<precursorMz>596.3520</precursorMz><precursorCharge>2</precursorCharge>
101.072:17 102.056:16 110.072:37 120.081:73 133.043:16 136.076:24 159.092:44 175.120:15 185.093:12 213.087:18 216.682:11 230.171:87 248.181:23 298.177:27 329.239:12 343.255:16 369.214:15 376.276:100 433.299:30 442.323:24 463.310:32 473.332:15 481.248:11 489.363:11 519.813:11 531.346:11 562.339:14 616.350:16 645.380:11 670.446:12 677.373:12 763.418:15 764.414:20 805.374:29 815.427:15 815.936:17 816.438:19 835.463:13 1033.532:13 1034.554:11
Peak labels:
376.276: y1 +K[TMT6plex]
433.299: y2 +G
185.093: b2 +[Acetyl]-AA
298.177: b3 +L
369.214: b4 +A
136.076: imm Y
230.171: intact tag
Best match: [Acetyl]-AALAYNLGK[TMT6plex], 0.99
Modified residues: acetylation on the N-terminus and a TMT 6/10/11-plex tag on K9 | Formula: C52[13C]4H91N12[15N]O15 | Bonds covered: 5 of 8 | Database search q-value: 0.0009 | Source protein: N-acetylneuraminate (7)9-O-acetyltransferase (Casd1, M0R6Q0) | Position in protein: 140-148 | Protein's organism: Rattus norvegicus | Precursor neutral mass: 1190.689 Da | Order not fixed by the main ion series: A1-A2, Y5-L7

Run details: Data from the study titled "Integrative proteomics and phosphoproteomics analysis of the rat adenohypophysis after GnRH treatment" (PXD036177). Sample origin: Rattus norvegicus. Conditions of this sample: material: adenohypophysis; multiplexed conditions: negative control and GnRH (gonadorelin) treated. Peptides were produced with trypsin as the protease. The fragmentation method was HCD, and the measurements were made on Q Exactive HF.